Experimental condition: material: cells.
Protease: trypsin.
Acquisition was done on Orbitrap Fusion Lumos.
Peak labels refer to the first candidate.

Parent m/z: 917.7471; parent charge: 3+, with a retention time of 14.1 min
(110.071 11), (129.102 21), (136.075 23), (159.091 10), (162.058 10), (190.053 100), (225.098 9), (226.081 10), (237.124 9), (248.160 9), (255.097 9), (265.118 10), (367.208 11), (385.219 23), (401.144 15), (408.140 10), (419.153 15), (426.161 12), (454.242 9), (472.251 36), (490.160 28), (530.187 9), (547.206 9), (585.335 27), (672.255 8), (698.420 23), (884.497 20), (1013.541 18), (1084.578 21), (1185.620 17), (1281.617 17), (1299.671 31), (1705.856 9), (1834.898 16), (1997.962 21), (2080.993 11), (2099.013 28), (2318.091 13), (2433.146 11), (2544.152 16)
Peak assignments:
ion	m/z
immonium H	110.071
y(1)-H2O	129.102
immonium Y	136.075
immonium W	159.091
a(1)	162.058
b(1)	190.053
internal SH	225.098
internal YT-CO	237.124
y(2)	248.160
b(2)-CH4SO	255.097
internal YT	265.118
y(3)-H2O	367.208
y(3)	385.219
internal YED	408.140
b(4)-CH4SO	426.161
y(4)-H2O	454.242
y(4)	472.251
b(4)	490.160
y(5)	585.335
y(6)	698.420
y(7)	884.497
y(8)	1013.541
y(9)	1084.578
y(10)	1185.620
y(11)	1299.671
y(14)	1705.856
y(15)	1834.898
y(16)	1997.962
y(17)-H2O	2080.993
y(17)	2099.013
y(20)	2433.146
y(21)-H2O	2544.152
Match: [+42.0106]-M[+15.9949]ENGYTYEDYKNTAEWLLSHTK (99%)
Modified residues: acetylation on the N-terminus and oxidation on M1; Chemical formula: C122H175N29O42S; Error: +0.9 ppm; Cleavages seen: 17 of 21; Measured neutral mass: 2750.219 Da; Residues whose order the peaks leave open: N3-G4, D9-K11, T21-K22